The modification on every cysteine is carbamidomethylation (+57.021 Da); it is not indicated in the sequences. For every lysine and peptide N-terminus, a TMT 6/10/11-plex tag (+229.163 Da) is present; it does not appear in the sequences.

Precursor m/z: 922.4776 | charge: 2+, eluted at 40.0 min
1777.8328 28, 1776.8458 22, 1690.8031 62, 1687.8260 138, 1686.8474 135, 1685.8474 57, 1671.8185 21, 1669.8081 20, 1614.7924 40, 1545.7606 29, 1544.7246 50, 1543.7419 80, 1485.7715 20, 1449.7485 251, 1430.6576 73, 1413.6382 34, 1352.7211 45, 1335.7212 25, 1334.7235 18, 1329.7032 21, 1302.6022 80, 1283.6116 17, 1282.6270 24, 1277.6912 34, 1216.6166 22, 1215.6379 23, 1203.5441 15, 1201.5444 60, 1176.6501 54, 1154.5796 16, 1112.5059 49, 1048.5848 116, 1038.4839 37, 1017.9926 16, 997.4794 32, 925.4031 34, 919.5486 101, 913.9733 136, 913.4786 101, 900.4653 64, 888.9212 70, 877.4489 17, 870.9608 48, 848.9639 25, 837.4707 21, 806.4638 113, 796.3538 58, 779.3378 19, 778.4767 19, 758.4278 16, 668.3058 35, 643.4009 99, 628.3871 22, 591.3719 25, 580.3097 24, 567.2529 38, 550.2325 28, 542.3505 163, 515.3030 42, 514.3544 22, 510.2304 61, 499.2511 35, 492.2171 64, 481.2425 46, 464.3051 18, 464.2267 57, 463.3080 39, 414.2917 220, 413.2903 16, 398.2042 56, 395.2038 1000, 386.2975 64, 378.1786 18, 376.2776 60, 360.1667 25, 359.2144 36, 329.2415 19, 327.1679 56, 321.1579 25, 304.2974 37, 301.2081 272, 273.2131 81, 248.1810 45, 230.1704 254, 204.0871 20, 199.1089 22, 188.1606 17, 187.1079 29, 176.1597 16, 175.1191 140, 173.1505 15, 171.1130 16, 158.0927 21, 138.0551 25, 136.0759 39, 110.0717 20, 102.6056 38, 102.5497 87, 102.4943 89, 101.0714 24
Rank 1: AIQTYLEQTGN(+0.98)GYR
Confidence in the match: almost certain, 99%
Other contenders: none
Elemental formula: C78[13C]4H127N20[15N]O27
Monoisotopic mass: 1842.9315 Da
Precursor error: +5.0 ppm
Cleavages seen: 12 of 13
From protein: Poly [ADP-ribose] polymerase (Parp3, A0A8I5ZLL0)
Taxon: Rattus norvegicus
Stretches of unproven order: G12-Y13
Annotation:
y3: 395.20
b1: 301.21
cleaved tag: 230.17
b11: 1449.75
b2: 414.29
b3: 542.35
y1: 175.12
precursor-17^2: 913.97
b7: 1048.58
b5: 806.46
b6: 919.55
precursor-18^2: 913.48
b4: 643.40
a1: 273.21
y11: 1302.60
y13: 1543.74
y12: 1430.66
y4-18: 492.22
a2: 386.30
y4: 510.23
y10: 1201.54
y7: 796.35
b8: 1176.65
immonium Y: 136.08
y5: 567.25
y9: 1038.48
y6: 668.31
y8: 925.40
y12-17: 1413.64
b9: 1277.69
y5-17: 550.23
y2-17: 321.16
b10 isotope: 1335.72
immonium Q: 101.07
a3: 514.35
y1-17: 158.09
b13: 1669.81
y7-17: 779.34
y3-17: 378.18
b10: 1334.72

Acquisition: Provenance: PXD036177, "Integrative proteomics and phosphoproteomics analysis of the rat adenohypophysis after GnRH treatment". Derived from Rattus norvegicus. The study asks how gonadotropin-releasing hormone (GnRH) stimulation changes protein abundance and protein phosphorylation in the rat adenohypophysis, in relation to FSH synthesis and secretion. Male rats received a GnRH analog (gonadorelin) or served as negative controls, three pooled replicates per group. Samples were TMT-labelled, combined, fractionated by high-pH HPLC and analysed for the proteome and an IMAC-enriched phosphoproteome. The peptides come from proteins digested with trypsin. Fragmentation: HCD; instrument: Q Exactive HF.